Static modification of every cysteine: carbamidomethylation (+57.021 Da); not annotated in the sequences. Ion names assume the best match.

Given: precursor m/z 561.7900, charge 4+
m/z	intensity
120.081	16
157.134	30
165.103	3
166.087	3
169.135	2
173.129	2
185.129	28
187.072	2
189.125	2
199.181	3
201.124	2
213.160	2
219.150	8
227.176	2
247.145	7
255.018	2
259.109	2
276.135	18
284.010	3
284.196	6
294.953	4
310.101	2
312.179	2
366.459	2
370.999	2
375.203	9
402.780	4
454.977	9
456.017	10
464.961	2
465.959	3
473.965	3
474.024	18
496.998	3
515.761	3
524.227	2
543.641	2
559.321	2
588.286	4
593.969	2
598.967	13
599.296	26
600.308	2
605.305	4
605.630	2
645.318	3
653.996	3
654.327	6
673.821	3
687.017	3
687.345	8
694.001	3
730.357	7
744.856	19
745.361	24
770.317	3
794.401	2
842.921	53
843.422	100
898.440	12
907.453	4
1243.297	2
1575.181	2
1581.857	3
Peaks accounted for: 120.081 (Imm-F), 157.134 (a2), 185.129 (b2), 213.160 (internal LV), 219.150 (internal VF-CO), 247.145 (internal VF), 276.135 (internal FQ), 284.196 (b3), 312.179 (y2), 375.203 (internal VFQ), 515.761 (y17++++), 559.321 (b5), 588.286 (y4), 605.305 (y15+++), 645.318 (y10++), 654.327 (y16+++), 687.345 (y17+++), 745.361 (y12++), 843.422 (y14++), 898.440 (y15-H2O++), 907.453 (y15++)
Likeliest peptide: ALVFQPVAELKDQ(deam)TDFEHR (prob. 40%) or ALVFQPVAELKDQTDFEHR picked at isotope +1 (prob. 25%) or ALVFQ(deam)PVAELKDQTDFEHR (prob. 25%)
From protein: ATP-dependent 6-phosphofructokinase, muscle type (PFKM, P08237)
Organism: Homo sapiens
Observed mass: 2243.131 Da

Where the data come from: In terms of species, the sample is from Homo sapiens. The digesting enzyme was trypsin. The fragmentation method was HCD.